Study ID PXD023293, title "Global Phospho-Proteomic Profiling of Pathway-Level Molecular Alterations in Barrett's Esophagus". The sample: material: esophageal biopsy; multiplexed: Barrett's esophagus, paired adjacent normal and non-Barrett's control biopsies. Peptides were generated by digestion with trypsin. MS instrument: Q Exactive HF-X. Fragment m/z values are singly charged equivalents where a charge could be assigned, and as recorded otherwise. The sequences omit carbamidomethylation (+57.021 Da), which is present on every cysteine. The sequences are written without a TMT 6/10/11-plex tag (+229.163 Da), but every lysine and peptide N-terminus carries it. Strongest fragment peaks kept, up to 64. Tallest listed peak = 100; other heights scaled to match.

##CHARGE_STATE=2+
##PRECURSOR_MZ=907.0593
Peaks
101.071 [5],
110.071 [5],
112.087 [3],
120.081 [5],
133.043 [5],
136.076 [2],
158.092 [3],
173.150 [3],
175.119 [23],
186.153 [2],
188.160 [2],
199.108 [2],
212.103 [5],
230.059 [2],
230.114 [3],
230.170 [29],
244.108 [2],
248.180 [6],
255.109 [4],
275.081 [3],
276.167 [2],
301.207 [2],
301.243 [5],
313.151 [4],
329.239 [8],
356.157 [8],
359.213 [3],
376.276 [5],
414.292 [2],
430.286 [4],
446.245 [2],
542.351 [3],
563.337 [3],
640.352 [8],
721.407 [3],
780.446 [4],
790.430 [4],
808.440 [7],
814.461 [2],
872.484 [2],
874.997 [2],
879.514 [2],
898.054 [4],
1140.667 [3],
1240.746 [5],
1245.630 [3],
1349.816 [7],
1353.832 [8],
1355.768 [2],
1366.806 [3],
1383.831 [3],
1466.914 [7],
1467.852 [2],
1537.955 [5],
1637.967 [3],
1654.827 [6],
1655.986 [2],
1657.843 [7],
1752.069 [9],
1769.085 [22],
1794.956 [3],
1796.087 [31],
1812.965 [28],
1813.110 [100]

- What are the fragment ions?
  m/z 175.119: y1 +R
m/z 276.167: y2 +T
m/z 1383.831: y12
m/z 329.239: b1 +V
m/z 430.286: b2 +T
m/z 1240.746: b9
m/z 1353.832: b10 +I
m/z 1466.914: b11 +L
m/z 1537.955: b12 +A
m/z 158.092: y1-NH3
m/z 1366.806: y12-NH3
m/z 1467.852: y13-NH3
m/z 301.243: a1
m/z 898.054: precursor-H2O++
m/z 1813.110: precursor
m/z 112.087: Imm-R-NH3
m/z 230.170: intact tag

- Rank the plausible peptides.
  VTPTRTEIIILATR
Conf.: very strong, 99%

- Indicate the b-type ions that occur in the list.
  b1, b2, b9, b10, b11 and b12.

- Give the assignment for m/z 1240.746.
  The peak at m/z 1240.746 is the ion b9, which here means the first 9 residues (VTPTRTEII), charge 1+.

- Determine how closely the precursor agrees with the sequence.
  Theoretical m/z = 907.0591, thus error = +0.3 ppm.

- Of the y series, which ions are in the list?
  y1, y2 and y12.